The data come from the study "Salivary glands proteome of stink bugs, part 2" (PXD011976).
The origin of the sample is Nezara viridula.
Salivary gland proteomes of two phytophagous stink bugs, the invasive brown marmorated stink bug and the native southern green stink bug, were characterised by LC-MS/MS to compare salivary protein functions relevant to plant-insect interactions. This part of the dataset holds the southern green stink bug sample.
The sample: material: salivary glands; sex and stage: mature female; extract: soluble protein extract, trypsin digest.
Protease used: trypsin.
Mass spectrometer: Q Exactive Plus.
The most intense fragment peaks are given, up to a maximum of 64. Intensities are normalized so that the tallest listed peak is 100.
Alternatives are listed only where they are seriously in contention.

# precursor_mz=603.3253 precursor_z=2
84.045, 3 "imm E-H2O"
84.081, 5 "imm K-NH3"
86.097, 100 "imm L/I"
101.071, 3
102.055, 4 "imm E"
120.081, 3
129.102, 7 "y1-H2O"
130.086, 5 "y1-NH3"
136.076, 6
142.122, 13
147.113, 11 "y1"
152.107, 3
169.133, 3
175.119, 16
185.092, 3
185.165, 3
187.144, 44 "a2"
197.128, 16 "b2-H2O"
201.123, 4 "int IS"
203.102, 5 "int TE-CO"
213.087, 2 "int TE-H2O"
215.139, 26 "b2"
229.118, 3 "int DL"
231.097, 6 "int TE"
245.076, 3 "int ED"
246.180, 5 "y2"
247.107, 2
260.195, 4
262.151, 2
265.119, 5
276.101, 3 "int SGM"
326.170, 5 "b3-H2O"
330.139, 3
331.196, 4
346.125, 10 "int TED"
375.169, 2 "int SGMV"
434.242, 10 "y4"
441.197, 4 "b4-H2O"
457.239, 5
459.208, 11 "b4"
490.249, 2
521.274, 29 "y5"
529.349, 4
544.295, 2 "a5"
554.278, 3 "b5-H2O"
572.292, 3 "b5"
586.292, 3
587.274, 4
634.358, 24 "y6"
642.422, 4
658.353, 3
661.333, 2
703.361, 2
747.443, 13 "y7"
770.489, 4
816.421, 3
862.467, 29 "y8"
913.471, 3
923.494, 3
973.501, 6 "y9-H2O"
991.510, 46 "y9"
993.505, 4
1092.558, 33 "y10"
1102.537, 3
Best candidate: ITEDLISGMVK 0.99
Modifications: none | Intensity explained: 80% | Backbone bonds with an ion: 9 of 10 | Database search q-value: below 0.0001 | Measured neutral mass: 1204.636 Da | Order taken from the database: G8-M9